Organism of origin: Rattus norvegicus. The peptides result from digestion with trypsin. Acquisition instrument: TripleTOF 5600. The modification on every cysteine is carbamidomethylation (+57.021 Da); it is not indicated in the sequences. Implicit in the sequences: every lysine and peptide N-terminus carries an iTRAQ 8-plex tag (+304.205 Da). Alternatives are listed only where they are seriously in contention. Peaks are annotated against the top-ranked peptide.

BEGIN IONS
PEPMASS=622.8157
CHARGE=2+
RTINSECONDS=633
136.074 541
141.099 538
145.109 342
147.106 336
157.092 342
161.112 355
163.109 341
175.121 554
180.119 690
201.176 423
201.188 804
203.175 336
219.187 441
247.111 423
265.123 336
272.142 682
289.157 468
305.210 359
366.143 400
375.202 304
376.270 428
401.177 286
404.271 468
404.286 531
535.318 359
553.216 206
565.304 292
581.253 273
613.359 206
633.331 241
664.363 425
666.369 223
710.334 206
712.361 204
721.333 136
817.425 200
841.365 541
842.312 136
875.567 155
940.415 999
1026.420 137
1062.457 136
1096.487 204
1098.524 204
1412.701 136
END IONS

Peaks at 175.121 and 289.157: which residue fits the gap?
The residue matching the gap of 114.036 is asparagine (N), residue mass 114.043.

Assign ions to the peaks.
175.121 = y1+ +R, 289.157 = y2+ +N, 841.365 = y6+, 404.286 = b1+ +V, 535.318 = b2+ +M, 664.363 = b3+ +E, 272.142 = y2-NH3+, 401.177 = y3-NH3+, 136.074 = Y immonium

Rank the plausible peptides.
#1 VMEYENR (good)

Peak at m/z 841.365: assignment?
m/z 841.365 represents y6+, namely the last 6 residues (MEYENR), charge 1+.

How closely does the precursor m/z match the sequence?
The computed m/z is 622.8160; the error is therefore -0.4 ppm.

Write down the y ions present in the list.
y1, y2 and y6.